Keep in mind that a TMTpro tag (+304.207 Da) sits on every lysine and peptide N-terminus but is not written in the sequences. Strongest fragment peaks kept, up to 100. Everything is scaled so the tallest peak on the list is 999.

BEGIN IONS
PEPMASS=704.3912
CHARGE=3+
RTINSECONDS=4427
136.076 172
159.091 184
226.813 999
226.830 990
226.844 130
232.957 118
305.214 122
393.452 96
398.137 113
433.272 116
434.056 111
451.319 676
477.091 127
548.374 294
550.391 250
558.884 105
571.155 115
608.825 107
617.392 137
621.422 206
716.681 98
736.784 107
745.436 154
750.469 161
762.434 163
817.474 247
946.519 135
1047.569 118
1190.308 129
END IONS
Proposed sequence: LQAEAETWQEAVK, 0.98
Calculated monoisotopic mass: 2110.1556 Da
Precursor mass error: -1.8 ppm
Matched intensity: 34%
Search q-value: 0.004
Neutral mass: 2110.152 Da
Order taken from the database: L1-A3, E4-A5, W8-Q9
What each peak is: 451.319 is y1, 550.391 is y2, 621.422 is y3, 750.469 is y4, 617.392 is b3, 817.474 is b5, 946.519 is b6, 1047.569 is b7, 159.091 is imm W, 305.214 is tag ion

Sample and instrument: Digestion enzyme: trypsin. Instrument: Orbitrap Fusion Lumos.